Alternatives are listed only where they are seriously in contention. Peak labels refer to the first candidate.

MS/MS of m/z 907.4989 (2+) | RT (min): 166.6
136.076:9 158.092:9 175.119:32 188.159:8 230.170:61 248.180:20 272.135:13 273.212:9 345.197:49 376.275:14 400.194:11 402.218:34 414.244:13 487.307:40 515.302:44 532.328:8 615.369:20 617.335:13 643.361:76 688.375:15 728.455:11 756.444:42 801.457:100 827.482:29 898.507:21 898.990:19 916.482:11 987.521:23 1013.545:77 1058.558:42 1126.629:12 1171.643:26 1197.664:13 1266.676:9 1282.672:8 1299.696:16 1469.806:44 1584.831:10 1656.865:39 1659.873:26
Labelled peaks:
- y7, 801.46
- b8, 1013.55
- b4, 643.36
- cleaved tag, 230.17
- b1, 345.20
- b3, 515.30
- y14, 1469.81
- y10, 1058.56
- b5, 756.44
- a3, 487.31
- b2, 402.22
- y1, 175.12
- b6, 827.48
- y11, 1171.64
- y9, 987.52
- a4, 615.37
- precursor-17^2, 898.99
- y12, 1299.70
- y6, 688.38
- y2-17, 272.14
- b10, 1197.66
- y5, 617.34
- b9, 1126.63
- y8, 916.48
- y3-17, 400.19
- a5, 728.46
- b11-18, 1266.68
- y1-17, 158.09
- y12-17, 1282.67
Ranking: {"[TMT6plex]-DGLQLAADIASLQNR": "confident, 99%"}
Modified residues: a TMT 6/10/11-plex tag on the N-terminus
Theoretical neutral mass: 1812.9897 Da
Backbone bonds with an ion: 11 of 14
From protein: Vacuolar ATPase assembly protein VMA22 (VMA22, Q96NT0)
Taxon: Homo sapiens
Neutral mass: 1812.983 Da
Stretches of unproven order: S11-N14

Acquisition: The sample was taken from Homo sapiens. Conditions of this sample: material: lung tissue; clinical group: never-smoker lung adenocarcinoma without EGFR or ALK alteration; extract: tryptic peptides, high-pH reversed-phase fraction, global proteome; fraction: 21. Proteolysis was carried out with trypsin. Tandem mass spectra were obtained on Q Exactive by means of HCD fragmentation.